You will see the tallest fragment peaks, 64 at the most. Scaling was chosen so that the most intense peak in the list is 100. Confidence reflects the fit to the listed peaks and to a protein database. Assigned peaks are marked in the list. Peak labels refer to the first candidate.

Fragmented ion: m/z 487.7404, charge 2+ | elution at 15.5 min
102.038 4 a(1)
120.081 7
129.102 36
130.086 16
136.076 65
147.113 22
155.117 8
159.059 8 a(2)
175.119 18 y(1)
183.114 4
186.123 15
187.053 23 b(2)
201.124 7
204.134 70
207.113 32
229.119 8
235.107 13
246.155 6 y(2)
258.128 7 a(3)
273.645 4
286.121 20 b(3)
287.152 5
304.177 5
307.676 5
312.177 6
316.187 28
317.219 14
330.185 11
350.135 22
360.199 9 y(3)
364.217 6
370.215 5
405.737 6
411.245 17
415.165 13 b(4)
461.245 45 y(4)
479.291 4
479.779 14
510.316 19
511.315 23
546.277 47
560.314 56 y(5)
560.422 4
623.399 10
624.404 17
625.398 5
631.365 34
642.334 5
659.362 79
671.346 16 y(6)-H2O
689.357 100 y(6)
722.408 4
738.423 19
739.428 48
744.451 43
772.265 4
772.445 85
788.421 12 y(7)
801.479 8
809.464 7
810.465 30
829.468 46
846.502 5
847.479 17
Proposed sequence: (+26)-CGVEVTNAR (prob. 85%); something else (prob. 15%)
PTMs: an acetaldehyde adduct on the N-terminus | Intensity explained: 25% | Source protein: DNA-directed RNA polymerase subunit beta' (rpoC, B2UQY1) | Taxon: Akkermansia muciniphila

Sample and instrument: Sampled organism(s): Akkermansia muciniphila ATCC BAA-835. Conditions of this sample: strain: MucT (ATCC BAA-835); material: cells; medium: basal medium; treatment: vehicle control; time: 21 h. The protease here was trypsin. The spectra come from Orbitrap Exploris 480, and fragmentation was by HCD.